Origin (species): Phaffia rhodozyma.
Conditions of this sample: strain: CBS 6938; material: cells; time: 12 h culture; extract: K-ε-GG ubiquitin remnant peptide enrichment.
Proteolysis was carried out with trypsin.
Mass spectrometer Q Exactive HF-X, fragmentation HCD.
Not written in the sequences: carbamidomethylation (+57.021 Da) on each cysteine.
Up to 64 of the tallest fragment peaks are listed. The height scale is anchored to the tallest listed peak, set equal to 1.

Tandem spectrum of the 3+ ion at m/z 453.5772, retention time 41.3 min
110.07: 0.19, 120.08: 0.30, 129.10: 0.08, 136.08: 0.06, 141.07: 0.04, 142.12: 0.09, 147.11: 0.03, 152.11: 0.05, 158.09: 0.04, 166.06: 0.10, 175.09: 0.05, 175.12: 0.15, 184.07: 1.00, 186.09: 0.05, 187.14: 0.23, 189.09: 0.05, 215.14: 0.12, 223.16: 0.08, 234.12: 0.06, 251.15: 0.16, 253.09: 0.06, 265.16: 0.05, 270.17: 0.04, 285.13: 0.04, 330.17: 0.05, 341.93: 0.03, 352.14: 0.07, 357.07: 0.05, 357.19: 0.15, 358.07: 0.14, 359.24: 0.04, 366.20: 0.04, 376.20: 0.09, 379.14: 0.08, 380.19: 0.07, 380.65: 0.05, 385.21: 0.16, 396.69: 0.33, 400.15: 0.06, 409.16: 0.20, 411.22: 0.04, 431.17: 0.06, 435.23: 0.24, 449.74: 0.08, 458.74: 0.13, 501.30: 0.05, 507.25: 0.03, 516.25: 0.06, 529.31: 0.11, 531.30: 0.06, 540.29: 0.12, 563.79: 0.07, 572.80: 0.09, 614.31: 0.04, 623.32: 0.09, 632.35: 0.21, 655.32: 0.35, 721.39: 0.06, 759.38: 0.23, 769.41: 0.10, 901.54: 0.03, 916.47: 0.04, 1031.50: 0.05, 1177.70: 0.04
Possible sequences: {"LTLDFHTNK(gg)R": "secure"}
Molecular formula: C59H95N19O18 | Calculated monoisotopic mass: 1357.7102 Da | Precursor error: -0.3 ppm | Intensity explained: 33% | Backbone bonds with an ion: 8 of 9 | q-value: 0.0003 | Protein: 40s ribosomal protein s17 (A0A0F7SNK2) | Organism: Phaffia rhodozyma | Observed mass: 1357.710 Da
Fragment assignments:
175.12,y1
531.30,y3
632.35,y4
769.41,y5
385.21,y5++
916.47,y6
458.74,y6++
1031.50,y7
516.25,y7++
572.80,y8++
623.32,y9++
215.14,b2
158.09,y1-NH3
376.20,y5-H2O++
449.74,y6-H2O++
507.25,y7-H2O++
563.79,y8-H2O++
614.31,y9-H2O++
187.14,a2
330.17,int. TLD
110.07,imm. H
120.08,imm. F